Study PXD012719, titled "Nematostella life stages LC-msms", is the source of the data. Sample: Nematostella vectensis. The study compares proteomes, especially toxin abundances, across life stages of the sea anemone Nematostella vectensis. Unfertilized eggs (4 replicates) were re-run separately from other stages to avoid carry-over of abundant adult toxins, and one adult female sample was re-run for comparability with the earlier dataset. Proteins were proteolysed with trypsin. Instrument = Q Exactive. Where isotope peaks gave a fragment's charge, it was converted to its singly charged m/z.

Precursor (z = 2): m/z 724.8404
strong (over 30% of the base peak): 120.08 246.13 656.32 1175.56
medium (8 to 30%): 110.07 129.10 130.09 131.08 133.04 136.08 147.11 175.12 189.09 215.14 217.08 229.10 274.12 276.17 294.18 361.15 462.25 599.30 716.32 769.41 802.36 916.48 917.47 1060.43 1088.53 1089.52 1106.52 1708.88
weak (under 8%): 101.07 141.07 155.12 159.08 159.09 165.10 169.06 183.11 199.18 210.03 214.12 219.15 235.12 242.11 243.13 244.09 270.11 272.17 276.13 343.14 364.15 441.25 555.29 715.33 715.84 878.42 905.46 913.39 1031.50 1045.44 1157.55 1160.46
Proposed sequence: C[Carbamidomethyl]LSGDFLGHWTR - 99%
PTMs: carbamidomethylation on C1; Molecular formula: C64H93N19O18S; Calculated monoisotopic mass: 1447.6667 Da; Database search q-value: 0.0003; Taxon: Nematostella vectensis; Precursor neutral mass: 1447.666 Da; Residues the ladder does not order: C1-L2
Identified fragments:
- 246.13: a2
- 1175.56: y10
- 120.08: F immonium
- 656.32: y5
- 274.12: b2
- 175.12: y1
- 133.04: a1
- 110.07: H immonium
- 916.48: y7
- 769.41: y6
- 361.15: b3
- 1088.53: y9
- 716.32: prec-NH3²⁺
- 462.25: y3
- 276.17: y2
- 599.30: y4
- 715.84: prec-H2O²⁺
- 1031.50: y8
- 159.09: W immonium
- 1157.55: y10-H2O
- 343.14: b3-H2O